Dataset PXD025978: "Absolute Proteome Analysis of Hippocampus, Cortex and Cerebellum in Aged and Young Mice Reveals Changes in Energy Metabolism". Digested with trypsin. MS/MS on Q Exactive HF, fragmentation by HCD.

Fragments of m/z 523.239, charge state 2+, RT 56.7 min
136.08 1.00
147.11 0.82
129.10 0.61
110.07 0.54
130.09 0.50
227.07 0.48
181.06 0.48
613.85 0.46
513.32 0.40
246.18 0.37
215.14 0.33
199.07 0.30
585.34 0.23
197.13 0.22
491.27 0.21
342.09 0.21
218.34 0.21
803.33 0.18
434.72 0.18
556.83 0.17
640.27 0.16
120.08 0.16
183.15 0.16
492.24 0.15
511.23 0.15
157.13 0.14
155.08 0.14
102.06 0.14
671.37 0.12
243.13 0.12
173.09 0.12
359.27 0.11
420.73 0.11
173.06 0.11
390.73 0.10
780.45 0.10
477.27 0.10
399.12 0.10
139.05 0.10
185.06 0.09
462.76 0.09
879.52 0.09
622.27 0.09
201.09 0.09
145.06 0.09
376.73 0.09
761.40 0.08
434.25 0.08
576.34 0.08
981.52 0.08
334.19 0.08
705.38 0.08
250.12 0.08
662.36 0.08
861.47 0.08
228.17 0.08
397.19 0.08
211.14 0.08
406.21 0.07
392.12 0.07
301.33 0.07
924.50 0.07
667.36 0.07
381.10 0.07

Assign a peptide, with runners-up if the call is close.
ELYENFCK
Est. probability: 99%
Alternatives: none

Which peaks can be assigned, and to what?
y1 +K at 147.11; y2 +C at 250.12; y3 +F at 397.19; y4 +N at 511.23; y5 +E at 640.27; y6 +Y at 803.33; b2 +EL at 243.13; y1-H2O at 129.10; y1-NH3 at 130.09; y5-H2O at 622.27; a1 at 102.06; a2 at 215.14; imm F at 120.08; imm Y at 136.08

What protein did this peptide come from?
Atlastin-3 (Atl3, Q91YH5), residues 423 to 430.

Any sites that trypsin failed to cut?
No site was missed.